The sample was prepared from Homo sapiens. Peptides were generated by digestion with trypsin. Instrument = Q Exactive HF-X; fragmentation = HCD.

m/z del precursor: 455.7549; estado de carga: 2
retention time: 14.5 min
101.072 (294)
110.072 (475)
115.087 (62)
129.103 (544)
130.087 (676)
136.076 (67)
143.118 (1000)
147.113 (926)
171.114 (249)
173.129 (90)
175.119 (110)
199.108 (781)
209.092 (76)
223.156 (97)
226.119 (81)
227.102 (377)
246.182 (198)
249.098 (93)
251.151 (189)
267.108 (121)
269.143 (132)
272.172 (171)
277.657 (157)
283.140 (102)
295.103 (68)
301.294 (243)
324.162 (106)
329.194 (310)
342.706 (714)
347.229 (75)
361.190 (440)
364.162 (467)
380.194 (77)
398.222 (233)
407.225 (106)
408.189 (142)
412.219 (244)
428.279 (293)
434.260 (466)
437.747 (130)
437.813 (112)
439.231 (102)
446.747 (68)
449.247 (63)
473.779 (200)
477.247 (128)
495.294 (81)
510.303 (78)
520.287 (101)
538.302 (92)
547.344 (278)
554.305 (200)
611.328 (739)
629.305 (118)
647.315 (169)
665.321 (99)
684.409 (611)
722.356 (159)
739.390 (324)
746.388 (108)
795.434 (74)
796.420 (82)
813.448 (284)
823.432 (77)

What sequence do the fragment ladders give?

For the precursor at m/z 455.7549 in charge state 2+, the neutral mass is 909.495 Da.

y ladder, starting at 19.018 for water plus a proton, read from the C-terminus:
y1 147.113: +128.095 = K
y2 246.182: +99.069 = V
y3 347.229: +101.047 = T
y4 434.260: +87.031 = S
y5 547.344: +113.084 = L/I
y6 684.409: +137.065 = H
y7 813.448: +129.039 = E
Gap from the last y ion to MH+: 97.05 = P

The b-ion series, read from the N-terminus, with a start of 1.007 (one proton):
b2 227.102: +226.095 = a gap, perhaps E + P
b3 364.162: +137.060 = H
b4 477.247: +113.085 = L/I
b6 665.321: +188.074 = a gap, perhaps G + M, or S + T
From the final b ion to the whole peptide (MH+ minus water): 227.17 = a gap, perhaps K + V

The assignment is PEHISTVK, and calculation gives its mass as 909.492 Da. The steps do not tell L from I, so the letters chosen there are not shown by the ladders.

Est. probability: 0.99
Peak assignments:
ion	m/z
y1	147.113
a2	199.108
y6++	342.706
y1-NH3	130.087
y6	684.409
y1-H2O	129.103
immonium H	110.072
b3	364.162
y4	434.260
b2	227.102
y7	813.448
y5	547.344
y7-H2O++	398.222
y2	246.182
int. HI	251.151
b6-H2O	647.315
b4	477.247
int. EH	267.108
b7-H2O	746.388
y7++	407.225
b6-H2O++	324.162
int. HIST	439.231
b6	665.321
int. HI-CO	223.156
int. EH-H2O	249.098
y7-NH3	796.420
int. EHI	380.194
b2-H2O	209.092
y3	347.229
y7-H2O	795.434
parent-H2O++	446.747